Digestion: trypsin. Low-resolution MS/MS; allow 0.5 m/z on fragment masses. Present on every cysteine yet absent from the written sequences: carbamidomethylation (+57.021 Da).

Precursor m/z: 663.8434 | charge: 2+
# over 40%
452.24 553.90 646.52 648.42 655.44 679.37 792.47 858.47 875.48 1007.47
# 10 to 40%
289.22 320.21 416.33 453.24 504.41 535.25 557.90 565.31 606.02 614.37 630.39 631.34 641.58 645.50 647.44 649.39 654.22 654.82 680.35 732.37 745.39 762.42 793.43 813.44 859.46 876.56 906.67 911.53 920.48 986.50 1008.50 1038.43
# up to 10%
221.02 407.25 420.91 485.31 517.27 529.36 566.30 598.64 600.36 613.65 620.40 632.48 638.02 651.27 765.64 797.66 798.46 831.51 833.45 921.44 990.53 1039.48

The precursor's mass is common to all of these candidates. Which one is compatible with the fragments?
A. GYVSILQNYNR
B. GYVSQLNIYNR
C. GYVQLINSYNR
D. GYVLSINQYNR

GYVSQLNIYNR, labeled B. For the b and y ions, the match counts are 12 for A, 17 for B, 9 for C and 9 for D.

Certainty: high, 99%
Peak annotations:
b2 221.02
y2 289.22
b3 320.21
b4 407.25
y3 452.24
y3 isotope 453.24
y8++ 504.41
b5-H2O 517.27
b5 535.25
y9++ 553.90
y4 565.31
y4 isotope 566.30
a6 620.40
b6-H2O 630.39
b6 648.42
b6 isotope 649.39
prec-H2O++ 654.82
y5 679.37
y5 isotope 680.35
b7-NH3 745.39
b7 762.42
y6 792.47
y6 isotope 793.43
b8-NH3 858.47
b8-NH3 isotope 859.46
b8 875.48
b8 isotope 876.56
y7 920.48
y7 isotope 921.44
y8-NH3 990.53
y8 1007.47
y8 isotope 1008.50
b9 1038.43
b9 isotope 1039.48